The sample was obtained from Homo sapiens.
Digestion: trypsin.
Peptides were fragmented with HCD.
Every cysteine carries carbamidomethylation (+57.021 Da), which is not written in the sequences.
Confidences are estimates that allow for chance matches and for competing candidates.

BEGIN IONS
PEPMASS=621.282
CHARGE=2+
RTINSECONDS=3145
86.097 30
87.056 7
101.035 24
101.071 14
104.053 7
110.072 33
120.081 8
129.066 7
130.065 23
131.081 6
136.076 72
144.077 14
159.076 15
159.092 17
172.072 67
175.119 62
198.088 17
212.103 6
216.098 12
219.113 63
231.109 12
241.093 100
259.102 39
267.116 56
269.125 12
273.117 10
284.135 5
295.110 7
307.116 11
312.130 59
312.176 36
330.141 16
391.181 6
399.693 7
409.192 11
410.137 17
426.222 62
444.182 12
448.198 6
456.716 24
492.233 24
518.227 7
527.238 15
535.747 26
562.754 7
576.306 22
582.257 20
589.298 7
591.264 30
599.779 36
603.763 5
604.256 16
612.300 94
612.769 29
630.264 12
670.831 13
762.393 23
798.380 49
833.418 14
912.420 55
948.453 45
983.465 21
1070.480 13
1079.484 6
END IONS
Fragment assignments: 175.119 = y1 | 312.176 = y2 | 426.222 = y3 | 612.300 = y4 | 798.380 = y5 | 399.693 = y5^2+ | 912.420 = y6 | 456.716 = y6^2+ | 983.465 = y7 | 492.233 = y7^2+ | 1070.480 = y8 | 535.747 = y8^2+ | 101.035 = b1 | 172.072 = b2 | 259.102 = b3 | 330.141 = b4 | 444.182 = b5 | 630.264 = b6 | 409.192 = y3-NH3 | 391.181 = y5-NH3^2+ | 448.198 = y6-NH3^2+ | 527.238 = y8-NH3^2+ | 562.754 = y9-NH3^2+ | 241.093 = b3-H2O | 312.130 = b4-H2O | 144.077 = a2 | 231.109 = a3 | 612.769 = prec-NH3^2+ | 131.081 = int(AS-CO) | 159.076 = int(AS) | 273.117 = int(SAN) | 87.056 = Imm-N | 110.072 = Imm-H | 159.092 = Imm-W
Call: [Carbamyl]-GASANWWNHR
ID confidence: high, 99%
Modified residues: carbamylation on the N-terminus
Formula: C54H72N20O15
Theoretical neutral mass: 1240.5486 Da
Explained intensity: 62%
Species: Homo sapiens
Neutral mass: 1240.549 Da
Order taken from the database: none